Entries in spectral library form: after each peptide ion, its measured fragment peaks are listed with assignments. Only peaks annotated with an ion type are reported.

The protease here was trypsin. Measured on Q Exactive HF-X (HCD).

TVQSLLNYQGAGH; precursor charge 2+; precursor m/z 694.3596
101.073 (37.4) Q immonium
110.073 (9.1) H immonium
136.078 (13.9) Y immonium
156.079 (20.5) y1
173.131 (100.0) a2
198.090 (12.0) internal-QS-H2O
201.126 (41.1) b2
213.101 (22.8) y2
216.101 (14.1) internal-QS
228.137 (12.4) internal-VQ
311.175 (11.2) b3-H2O
329.186 (25.1) b3
341.161 (38.1) y4
398.209 (15.1) b4-H2O
452.194 (19.3) y5-NH3
469.221 (10.6) y5
585.296 (31.3) y11-H2O^2
632.286 (27.8) y6
746.331 (44.2) y7
859.414 (49.0) y8
972.510 (25.3) y9
1059.536 (34.2) y10
1170.569 (18.4) y11-NH3
Estimated probability: 99%

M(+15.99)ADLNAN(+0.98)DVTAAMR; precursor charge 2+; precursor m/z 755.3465
104.055 (18.9) M immonium
175.122 (18.2) y1
191.087 (41.2) a2
219.083 (96.3) b2
270.113 (16.2) b3-CH4SO
334.111 (93.0) b3
377.201 (14.8) y3
447.196 (24.1) b4
549.288 (23.0) y5
632.276 (15.2) b6
648.359 (36.4) y6
763.388 (36.9) y7
878.415 (100.0) y8
949.454 (84.4) y9
1063.496 (80.6) y10
1176.584 (29.3) y11
1291.610 (24.0) y12
Estimated probability: 99%

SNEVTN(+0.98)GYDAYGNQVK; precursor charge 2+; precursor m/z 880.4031
129.104 (4.1) y1-H2O
147.115 (8.3) y1
185.058 (9.0) b2-NH3
201.126 (6.7) internal-VT
202.085 (51.4) b2
244.096 (5.3) internal-NE
246.184 (4.9) y2
303.134 (6.0) a3
313.118 (4.0) b3-H2O
314.102 (18.5) b3-NH3
331.129 (100.0) b3
343.165 (3.9) internal-NEV
402.203 (7.3) a4
413.171 (10.4) b4-NH3
430.198 (18.3) b4
488.290 (4.4) y4
514.218 (4.3) b5-NH3
531.249 (6.7) b5
545.312 (22.8) y5
665.808 (10.5) y12^2
708.377 (15.1) y6
779.415 (15.4) y7
894.441 (14.6) y8
1057.511 (10.0) y9
1114.527 (15.3) y10
1229.559 (36.4) y11
1312.591 (5.7) y12-H2O
1313.584 (6.1) y12-NH3
1330.609 (60.9) y12
1429.677 (9.4) y13
Estimated probability: 99%